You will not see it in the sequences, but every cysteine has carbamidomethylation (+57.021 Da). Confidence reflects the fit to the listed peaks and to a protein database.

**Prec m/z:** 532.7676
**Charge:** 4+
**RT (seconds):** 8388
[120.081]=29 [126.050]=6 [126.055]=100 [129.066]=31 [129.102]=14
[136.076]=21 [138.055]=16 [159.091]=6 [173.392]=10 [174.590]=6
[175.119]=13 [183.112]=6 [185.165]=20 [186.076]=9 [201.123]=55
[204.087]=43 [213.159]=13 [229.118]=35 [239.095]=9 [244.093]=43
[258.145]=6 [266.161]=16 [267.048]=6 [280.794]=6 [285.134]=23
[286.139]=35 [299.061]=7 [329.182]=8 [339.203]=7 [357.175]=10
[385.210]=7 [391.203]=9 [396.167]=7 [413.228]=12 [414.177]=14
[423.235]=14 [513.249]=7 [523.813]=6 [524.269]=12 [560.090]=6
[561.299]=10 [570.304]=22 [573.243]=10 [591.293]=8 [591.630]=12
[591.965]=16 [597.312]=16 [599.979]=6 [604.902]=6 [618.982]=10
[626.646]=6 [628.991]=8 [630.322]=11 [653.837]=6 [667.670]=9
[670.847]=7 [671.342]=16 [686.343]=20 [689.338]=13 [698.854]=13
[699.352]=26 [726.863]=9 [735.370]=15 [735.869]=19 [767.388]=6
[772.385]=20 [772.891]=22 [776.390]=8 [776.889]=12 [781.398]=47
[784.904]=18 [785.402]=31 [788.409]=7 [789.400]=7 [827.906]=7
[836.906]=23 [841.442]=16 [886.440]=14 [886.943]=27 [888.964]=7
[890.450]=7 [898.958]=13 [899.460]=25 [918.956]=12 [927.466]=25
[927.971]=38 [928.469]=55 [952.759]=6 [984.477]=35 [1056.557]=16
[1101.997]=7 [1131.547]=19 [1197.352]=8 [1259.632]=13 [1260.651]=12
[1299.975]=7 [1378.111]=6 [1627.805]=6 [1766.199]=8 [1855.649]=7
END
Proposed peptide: AGDLVEFHKFPN[+203.0794]FTFR
Chance of being right: 55%
Measured neutral mass: 2127.041 Da
Ion assignments:
b3+: 244.09
y6+: 984.48
int(GDL): 286.14
b2+: 129.07
Imm-F: 120.08
y12++ 13C: 886.94
y11++: 836.91
y4+: 570.30
y10++ 13C: 772.89
y15+++: 686.34
y10++: 772.39
y7+: 1131.55
y12+++ 13C2: 591.97
int(EFH): 414.18
y3+: 423.24
y12++: 886.44
y9++: 698.85
y8+: 1259.63
y1+: 175.12
y12+++ 13C: 591.63
int(FHK): 413.23
y8++: 630.32
b4+: 357.18
a4+: 329.18
y12+++: 591.29
y13+++: 628.99
int(GDLV): 385.21
int(EFH-H2O): 396.17
y11-H2O++: 827.91

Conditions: Label-free metaproteomics of stool microbes from healthy volunteers and ulcerative colitis patients, run in parallel with 16S rRNA sequencing, to find proteins differing between the groups. A subset of samples was also enriched with a biotinylated fluorophosphonate probe to profile active serine hydrolases. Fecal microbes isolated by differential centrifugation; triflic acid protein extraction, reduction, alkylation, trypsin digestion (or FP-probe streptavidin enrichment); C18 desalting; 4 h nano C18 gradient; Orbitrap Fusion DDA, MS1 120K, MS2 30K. For digestion, trypsin was used. Fragment spectra were generated by HCD and measured on Orbitrap Fusion.